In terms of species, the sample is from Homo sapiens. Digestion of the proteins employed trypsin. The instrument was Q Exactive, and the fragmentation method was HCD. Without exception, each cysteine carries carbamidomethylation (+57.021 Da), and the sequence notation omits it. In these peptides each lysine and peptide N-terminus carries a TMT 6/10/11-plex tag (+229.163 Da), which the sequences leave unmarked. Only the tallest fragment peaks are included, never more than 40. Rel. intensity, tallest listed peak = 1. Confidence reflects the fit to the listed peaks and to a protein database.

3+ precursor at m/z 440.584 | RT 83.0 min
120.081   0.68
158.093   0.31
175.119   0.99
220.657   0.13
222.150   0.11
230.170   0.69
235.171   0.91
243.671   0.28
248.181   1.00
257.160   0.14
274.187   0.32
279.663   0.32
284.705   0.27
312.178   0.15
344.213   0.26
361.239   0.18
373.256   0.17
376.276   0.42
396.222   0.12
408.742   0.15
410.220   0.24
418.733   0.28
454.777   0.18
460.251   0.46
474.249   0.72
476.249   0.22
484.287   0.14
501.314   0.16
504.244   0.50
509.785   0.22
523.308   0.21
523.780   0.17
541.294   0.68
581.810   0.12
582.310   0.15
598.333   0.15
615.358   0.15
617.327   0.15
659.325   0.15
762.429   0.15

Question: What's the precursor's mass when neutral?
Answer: 1318.730 Da, found by subtracting 1.00728 from the m/z and multiplying the difference by 3.

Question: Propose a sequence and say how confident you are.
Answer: {"GRDFNQVVR": 0.99}

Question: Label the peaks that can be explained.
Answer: 120.081 imm F, 158.093 y1-17, 175.119 y1, 222.150 b2^2+, 230.170 cleaved tag, 257.160 y2-17, 274.187 y2, 279.663 b3^2+, 373.256 y3, 410.220 b5^2+, 474.249 b6^2+, 484.287 y4-17, 501.314 y4, 523.780 b7^2+, 541.294 b3-17, 598.333 y5-17, 615.358 y5, 762.429 y6

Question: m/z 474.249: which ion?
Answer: m/z 474.249, ion b6^2+, the first 6 residues (GRDFNQ), charge 2+.